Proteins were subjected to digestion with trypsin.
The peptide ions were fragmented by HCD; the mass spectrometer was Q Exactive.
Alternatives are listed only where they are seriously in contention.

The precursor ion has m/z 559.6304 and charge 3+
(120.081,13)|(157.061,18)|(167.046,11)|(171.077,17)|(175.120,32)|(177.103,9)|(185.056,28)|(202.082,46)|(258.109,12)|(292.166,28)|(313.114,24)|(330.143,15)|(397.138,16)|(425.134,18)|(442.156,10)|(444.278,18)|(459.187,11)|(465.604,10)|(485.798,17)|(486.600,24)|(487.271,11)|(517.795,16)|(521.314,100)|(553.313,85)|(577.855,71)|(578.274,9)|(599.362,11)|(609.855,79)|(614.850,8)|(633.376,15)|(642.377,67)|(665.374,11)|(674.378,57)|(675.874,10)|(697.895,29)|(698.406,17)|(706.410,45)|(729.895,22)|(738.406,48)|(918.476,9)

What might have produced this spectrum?
SNQEIAM[Oxidation]ATVTALRR
Assignment confidence: 99%

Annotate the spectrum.
  521.314 y10-CH4SO(2+)
  553.313 y10(2+)
  609.855 y11(2+)
  577.855 y11-CH4SO(2+)
  642.377 y12-CH4SO(2+)
  674.378 y12(2+)
  738.406 y13(2+)
  202.082 b2
  706.410 y13-CH4SO(2+)
  175.120 y1
  185.056 b2-NH3
  313.114 b3-NH3
  729.895 y13-NH3(2+)
  444.278 y8(2+)
  485.798 y9-CH4SO(2+)
  517.795 y9(2+)
  330.143 b3
  258.109 internal-QE
  459.187 b4
  665.374 y12-H2O(2+)
  599.362 y5-NH3
  442.156 b4-NH3

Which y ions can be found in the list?
y1, y8, y9, y10, y11, y12 and y13.

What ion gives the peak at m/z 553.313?
It is y10(2+) at m/z 553.313: the last 10 residues (AMATVTALRR), charge 2+.

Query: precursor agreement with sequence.
The error is +1.1 ppm relative to the theoretical m/z of 559.6298.